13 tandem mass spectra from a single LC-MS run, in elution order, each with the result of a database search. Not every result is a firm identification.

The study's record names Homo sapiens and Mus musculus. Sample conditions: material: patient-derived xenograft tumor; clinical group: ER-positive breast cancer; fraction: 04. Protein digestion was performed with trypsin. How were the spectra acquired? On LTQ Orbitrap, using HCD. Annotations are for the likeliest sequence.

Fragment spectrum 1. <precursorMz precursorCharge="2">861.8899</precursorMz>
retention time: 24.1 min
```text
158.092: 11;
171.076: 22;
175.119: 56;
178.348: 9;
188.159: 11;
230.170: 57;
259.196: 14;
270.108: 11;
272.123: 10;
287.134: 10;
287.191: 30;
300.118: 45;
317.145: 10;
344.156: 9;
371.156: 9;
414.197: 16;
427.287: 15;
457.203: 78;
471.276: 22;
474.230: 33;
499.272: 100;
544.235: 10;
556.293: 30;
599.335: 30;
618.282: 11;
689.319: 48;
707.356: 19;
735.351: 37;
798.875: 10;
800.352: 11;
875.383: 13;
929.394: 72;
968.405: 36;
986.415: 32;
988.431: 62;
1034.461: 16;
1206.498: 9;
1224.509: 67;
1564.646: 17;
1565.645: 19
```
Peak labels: nothing assigned
Candidate: not identified

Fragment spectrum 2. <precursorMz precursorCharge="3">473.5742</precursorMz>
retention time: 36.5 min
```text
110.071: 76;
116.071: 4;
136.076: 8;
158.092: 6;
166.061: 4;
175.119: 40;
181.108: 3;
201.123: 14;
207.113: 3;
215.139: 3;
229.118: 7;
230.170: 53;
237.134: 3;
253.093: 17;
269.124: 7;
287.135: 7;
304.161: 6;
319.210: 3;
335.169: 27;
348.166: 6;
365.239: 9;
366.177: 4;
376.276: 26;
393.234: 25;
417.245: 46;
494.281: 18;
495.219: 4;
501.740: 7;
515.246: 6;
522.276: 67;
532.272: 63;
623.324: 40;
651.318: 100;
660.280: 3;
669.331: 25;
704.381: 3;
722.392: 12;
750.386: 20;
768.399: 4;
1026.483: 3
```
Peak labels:
imm. H: 110.07
imm. Y: 136.08
y1-NH3: 158.09
y1: 175.12
internal EV-CO: 201.12
internal EV: 229.12
whole tag: 230.17
internal VH: 237.13
internal HD: 253.09
y2-NH3: 287.14
y2: 304.16
y5 2+: 335.17
internal EVH-H2O: 348.17
a1: 365.24
internal EVH: 366.18
b1: 393.23
y3: 417.25
a2: 494.28
internal EEVH: 495.22
b6 2+: 501.74
y4-NH3: 515.25
b2: 522.28
y4: 532.27
a3: 623.32
b3: 651.32
y5: 669.33
a4: 722.39
b4: 750.39
y6: 768.40
y8: 1026.48
Candidate: (+229.16)-YEEVHDLER
Probability correct: 0.99
Next best: none

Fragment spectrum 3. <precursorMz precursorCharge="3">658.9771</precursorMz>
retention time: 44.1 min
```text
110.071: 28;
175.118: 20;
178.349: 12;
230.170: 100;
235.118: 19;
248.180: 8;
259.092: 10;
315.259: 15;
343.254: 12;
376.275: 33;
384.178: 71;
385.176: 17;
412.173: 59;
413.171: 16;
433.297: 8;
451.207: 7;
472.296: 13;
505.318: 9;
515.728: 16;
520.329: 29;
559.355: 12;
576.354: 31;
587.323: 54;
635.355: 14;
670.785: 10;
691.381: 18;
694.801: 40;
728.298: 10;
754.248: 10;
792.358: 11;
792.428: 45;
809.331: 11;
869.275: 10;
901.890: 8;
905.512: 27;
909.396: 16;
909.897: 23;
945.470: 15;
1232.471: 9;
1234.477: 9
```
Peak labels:
whole tag: 230.17
a1: 315.26
b1: 343.25
y1: 376.28
y2: 433.30
y6 2+: 451.21
b2: 472.30
y7 2+: 515.73
y3: 520.33
b3: 587.32
y4: 635.36
y11 2+: 694.80
b7: 945.47
Candidate: (+229.16)-IEDVGSDEEDDSGK(+229.16) + a sodium ion in place of a proton (+21.982 Da) (site open)
Probability correct: 0.90
Next best: none

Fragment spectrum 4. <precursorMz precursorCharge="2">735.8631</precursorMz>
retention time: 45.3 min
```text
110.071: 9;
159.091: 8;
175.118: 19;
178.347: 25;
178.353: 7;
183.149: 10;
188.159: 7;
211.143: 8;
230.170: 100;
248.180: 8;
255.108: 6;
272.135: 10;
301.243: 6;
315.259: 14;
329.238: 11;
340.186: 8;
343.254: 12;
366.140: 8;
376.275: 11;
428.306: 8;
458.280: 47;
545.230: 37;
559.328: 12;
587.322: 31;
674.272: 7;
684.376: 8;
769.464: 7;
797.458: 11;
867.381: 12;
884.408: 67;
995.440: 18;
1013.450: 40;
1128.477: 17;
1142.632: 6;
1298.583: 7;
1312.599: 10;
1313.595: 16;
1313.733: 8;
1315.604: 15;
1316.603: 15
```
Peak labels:
y1: 175.12
internal PL-CO: 183.15
internal PL: 211.14
whole tag: 230.17
y2-NH3: 255.11
y2: 272.14
a1: 315.26
internal EPL: 340.19
b1: 343.25
b2: 458.28
y5: 545.23
a3: 559.33
b3: 587.32
y6: 674.27
b4: 684.38
a5: 769.46
b5: 797.46
y8-NH3: 867.38
y8: 884.41
y9-H2O: 995.44
y9: 1013.45
y10: 1128.48
Candidate: (+229.16)-IDEPLEGSED(-18.01)R
Probability correct: 0.90
Next best: none

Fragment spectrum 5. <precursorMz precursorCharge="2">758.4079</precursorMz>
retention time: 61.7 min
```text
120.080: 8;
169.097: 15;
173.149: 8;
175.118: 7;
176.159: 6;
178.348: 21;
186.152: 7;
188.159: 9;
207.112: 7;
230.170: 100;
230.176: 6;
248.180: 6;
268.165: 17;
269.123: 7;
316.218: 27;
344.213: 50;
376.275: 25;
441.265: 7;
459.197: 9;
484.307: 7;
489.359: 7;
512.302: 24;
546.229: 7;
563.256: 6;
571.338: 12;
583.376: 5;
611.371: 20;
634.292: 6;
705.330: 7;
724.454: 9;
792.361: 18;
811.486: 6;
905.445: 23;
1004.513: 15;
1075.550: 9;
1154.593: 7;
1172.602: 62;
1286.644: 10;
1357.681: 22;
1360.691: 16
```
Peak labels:
imm. F: 120.08
internal PA: 169.10
y1: 175.12
whole tag: 230.17
internal PAV: 268.17
a1: 316.22
b1: 344.21
b2: 441.27
y4-NH3: 459.20
a3: 484.31
b3: 512.30
y5-NH3: 546.23
y5: 563.26
a4: 583.38
b4: 611.37
y6: 634.29
y7: 705.33
b5: 724.45
y8: 792.36
b6: 811.49
y9: 905.45
y10: 1004.51
y11: 1075.55
y12-H2O: 1154.59
y12: 1172.60
Candidate: (+229.16)-NPAVLSAASFD(-18.01)GR
Probability correct: 0.80
Next best: (+229.16)-NPAVLSAAS(-18.01)FDGR (0.05); another sequence or form (0.15)

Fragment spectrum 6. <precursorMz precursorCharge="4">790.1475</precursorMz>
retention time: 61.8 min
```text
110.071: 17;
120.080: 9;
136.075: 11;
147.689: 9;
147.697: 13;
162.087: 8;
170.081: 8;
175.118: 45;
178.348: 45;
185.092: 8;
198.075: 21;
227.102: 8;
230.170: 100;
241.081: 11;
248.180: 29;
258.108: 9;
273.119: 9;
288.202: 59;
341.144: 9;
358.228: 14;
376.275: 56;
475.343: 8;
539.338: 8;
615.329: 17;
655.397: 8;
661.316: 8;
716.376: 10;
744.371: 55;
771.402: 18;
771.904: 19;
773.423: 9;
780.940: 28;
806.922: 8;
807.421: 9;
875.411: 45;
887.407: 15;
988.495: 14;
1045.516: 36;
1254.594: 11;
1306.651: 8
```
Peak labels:
y1: 175.12
internal PE: 227.10
whole tag: 230.17
internal QE: 258.11
y2: 288.20
b1: 358.23
b3: 615.33
internal PAEK(+229.16): 655.40
y5: 661.32
a4: 716.38
b4: 744.37
y11 2+: 771.40
y11 2+ 13C: 771.90
y12 2+: 806.92
y12 2+ 13C: 807.42
b5: 875.41
y7: 887.41
b6: 988.50
b7: 1045.52
Candidate: (+229.16)-QQEEMLGLQEEAPAEK(+229.16)PEEEDLR with an M+1 precursor
Probability correct: 0.98
Next best: none

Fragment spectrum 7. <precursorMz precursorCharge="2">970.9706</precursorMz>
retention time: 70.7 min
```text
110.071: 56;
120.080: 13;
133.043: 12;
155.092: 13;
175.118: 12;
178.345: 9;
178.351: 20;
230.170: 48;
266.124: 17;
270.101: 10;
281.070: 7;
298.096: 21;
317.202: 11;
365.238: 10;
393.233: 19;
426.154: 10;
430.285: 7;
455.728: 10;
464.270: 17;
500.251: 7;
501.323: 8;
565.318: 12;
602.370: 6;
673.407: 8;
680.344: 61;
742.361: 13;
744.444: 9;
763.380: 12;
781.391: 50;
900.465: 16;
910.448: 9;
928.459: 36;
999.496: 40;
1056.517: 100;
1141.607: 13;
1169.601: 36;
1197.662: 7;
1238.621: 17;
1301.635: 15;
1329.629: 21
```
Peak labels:
imm. H: 110.07
imm. F: 120.08
imm. C(cam): 133.04
whole tag: 230.17
internal HQ: 266.12
internal C(+57.02)H-CO: 270.10
internal C(+57.02)H: 298.10
a1: 365.24
b1: 393.23
internal C(+57.02)HQ: 426.15
b2: 464.27
b3: 565.32
b4: 680.34
b5-H2O: 763.38
b5: 781.39
a6: 900.47
b6-H2O: 910.45
b6: 928.46
b7: 999.50
b8: 1056.52
a9: 1141.61
b9: 1169.60
a10: 1301.64
b10: 1329.63
Candidate: (+229.16)-YATDTFAGLC(+57.02)HQLTN
Probability correct: 0.99
Next best: none

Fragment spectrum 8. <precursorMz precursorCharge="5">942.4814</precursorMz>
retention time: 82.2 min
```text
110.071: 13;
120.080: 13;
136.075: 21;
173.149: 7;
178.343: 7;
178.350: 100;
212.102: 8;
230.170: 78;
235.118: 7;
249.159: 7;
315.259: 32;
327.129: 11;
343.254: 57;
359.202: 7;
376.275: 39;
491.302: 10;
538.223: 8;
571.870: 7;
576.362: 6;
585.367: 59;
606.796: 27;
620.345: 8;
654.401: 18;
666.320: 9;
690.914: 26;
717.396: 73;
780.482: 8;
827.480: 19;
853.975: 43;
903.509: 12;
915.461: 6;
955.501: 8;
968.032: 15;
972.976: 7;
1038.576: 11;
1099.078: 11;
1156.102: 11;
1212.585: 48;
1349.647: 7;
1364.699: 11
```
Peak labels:
imm. H: 110.07
imm. F: 120.08
imm. Y: 136.08
internal PN: 212.10
whole tag: 230.17
internal HP: 235.12
a1: 315.26
internal PND: 327.13
b1: 343.25
y4 2+: 359.20
y1: 376.28
y2: 491.30
internal PNPND: 538.22
b7-H2O 2+: 576.36
b7 2+: 585.37
y8 2+: 606.80
y3: 620.35
b4: 654.40
y9-H2O 2+: 666.32
b9 2+: 690.91
y4: 717.40
internal PVDASK(+229.16): 827.48
b12 2+: 853.98
b13 2+: 903.51
y6: 955.50
b14 2+: 968.03
b16 2+: 1099.08
b17 2+: 1156.10
y8: 1212.59
y9: 1349.65
Candidate: (+229.16)-IPVDASK(+229.16)PNPNDVEFDNLYLDM(+15.99)NGIIHPC(+57.02)THPEDK(+229.16)
Probability correct: 0.90
Next best: none

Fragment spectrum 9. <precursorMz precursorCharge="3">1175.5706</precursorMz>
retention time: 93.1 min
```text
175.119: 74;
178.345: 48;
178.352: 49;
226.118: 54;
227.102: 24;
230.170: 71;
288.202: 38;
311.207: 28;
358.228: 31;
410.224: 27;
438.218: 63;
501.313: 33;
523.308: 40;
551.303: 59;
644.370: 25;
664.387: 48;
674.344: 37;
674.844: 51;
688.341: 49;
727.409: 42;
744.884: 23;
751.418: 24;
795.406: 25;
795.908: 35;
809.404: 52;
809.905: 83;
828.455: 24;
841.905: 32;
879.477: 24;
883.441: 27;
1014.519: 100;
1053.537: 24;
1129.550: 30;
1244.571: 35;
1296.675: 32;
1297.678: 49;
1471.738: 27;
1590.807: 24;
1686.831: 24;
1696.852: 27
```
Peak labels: nothing assigned
Candidate: no reliable match

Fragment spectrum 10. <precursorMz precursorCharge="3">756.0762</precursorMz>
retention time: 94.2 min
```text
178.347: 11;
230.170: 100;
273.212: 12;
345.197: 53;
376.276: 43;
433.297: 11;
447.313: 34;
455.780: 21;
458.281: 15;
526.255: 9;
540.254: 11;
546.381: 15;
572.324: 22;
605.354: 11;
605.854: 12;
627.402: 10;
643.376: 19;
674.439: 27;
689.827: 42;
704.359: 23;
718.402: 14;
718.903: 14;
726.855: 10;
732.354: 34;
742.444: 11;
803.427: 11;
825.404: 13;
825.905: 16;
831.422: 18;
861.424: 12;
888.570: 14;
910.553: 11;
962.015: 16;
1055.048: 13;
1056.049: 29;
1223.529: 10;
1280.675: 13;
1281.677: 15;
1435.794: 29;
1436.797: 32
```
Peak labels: nothing assigned
Candidate: no confident match

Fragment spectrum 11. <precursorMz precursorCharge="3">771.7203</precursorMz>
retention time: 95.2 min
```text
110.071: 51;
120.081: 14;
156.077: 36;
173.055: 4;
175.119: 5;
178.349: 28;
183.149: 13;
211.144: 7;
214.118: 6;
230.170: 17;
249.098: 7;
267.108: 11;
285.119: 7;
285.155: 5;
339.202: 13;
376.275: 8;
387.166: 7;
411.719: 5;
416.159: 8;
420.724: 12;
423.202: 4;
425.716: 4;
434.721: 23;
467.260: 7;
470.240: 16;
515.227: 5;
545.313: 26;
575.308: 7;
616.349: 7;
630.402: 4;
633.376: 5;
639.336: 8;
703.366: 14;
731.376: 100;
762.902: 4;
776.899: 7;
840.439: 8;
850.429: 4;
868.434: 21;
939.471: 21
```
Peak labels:
imm. H: 110.07
imm. F: 120.08
y1: 156.08
internal PL-CO: 183.15
internal PL: 211.14
whole tag: 230.17
y2-H2O: 267.11
y2: 285.12
internal PLQ: 339.20
y3: 416.16
internal QFF: 423.20
b6-H2O 2+: 425.72
b6 2+: 434.72
internal PLQQ: 467.26
b7 2+: 470.24
y4: 515.23
b3: 545.31
b9 2+: 575.31
b4: 616.35
b10 2+: 639.34
b11 2+: 703.37
b5: 731.38
b12 2+: 776.90
a6: 840.44
b13 2+: 850.43
b6: 868.43
b7: 939.47
Candidate: (+229.16)-SLDADHAPLQQFFVVMEH
Probability correct: 0.99
Next best: none

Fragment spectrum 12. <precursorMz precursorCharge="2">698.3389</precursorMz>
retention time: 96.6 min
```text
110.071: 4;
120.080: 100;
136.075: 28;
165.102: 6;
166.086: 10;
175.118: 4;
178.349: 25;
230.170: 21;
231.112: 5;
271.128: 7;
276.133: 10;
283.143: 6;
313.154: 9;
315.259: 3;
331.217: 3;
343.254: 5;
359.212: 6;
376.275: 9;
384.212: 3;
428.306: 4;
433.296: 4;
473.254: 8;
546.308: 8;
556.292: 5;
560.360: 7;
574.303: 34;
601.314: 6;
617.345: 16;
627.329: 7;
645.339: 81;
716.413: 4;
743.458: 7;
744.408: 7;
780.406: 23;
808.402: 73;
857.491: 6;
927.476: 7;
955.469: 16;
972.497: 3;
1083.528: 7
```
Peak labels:
imm. F: 120.08
imm. Y: 136.08
y1: 166.09
whole tag: 230.17
internal FQ: 276.13
y2: 313.15
a1: 331.22
b1: 359.21
b2: 473.25
a3: 546.31
b3-H2O: 556.29
b3: 574.30
a4: 617.35
b4-H2O: 627.33
b4: 645.34
a5: 780.41
b5: 808.40
a6: 927.48
b6: 955.47
b7: 1083.53
Candidate: (+229.16)-ENTAYFQFF
Probability correct: 0.99
Next best: none

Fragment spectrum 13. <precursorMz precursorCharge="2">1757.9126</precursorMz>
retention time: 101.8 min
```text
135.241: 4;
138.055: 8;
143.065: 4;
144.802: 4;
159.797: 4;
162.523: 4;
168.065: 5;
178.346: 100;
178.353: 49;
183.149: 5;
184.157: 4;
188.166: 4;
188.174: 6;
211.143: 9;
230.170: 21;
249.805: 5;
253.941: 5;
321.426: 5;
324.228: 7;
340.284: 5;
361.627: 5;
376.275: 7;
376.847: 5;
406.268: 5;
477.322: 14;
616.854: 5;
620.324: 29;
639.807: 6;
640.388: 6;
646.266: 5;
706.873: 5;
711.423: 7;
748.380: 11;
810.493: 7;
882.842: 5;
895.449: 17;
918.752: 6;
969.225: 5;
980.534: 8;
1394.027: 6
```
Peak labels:
whole tag: 230.17
internal LPL: 324.23
y1: 376.28
a2: 406.27
y2: 477.32
b4: 620.32
y3: 640.39
y4: 711.42
b5: 748.38
y5: 810.49
b6: 895.45
Candidate: (+229.16)-GFADQFLYEYSSNYGQAPLPLLVAYTK(+229.16) with an M+1 precursor
Probability correct: 0.45
Next best: (+229.16)-GFADQFLYEYSSN(+0.98)YGQAPLPLLVAYTK(+229.16) (0.25); (+229.16)-GFADQFLYEYSSNYGQ(+0.98)APLPLLVAYTK(+229.16) (0.15)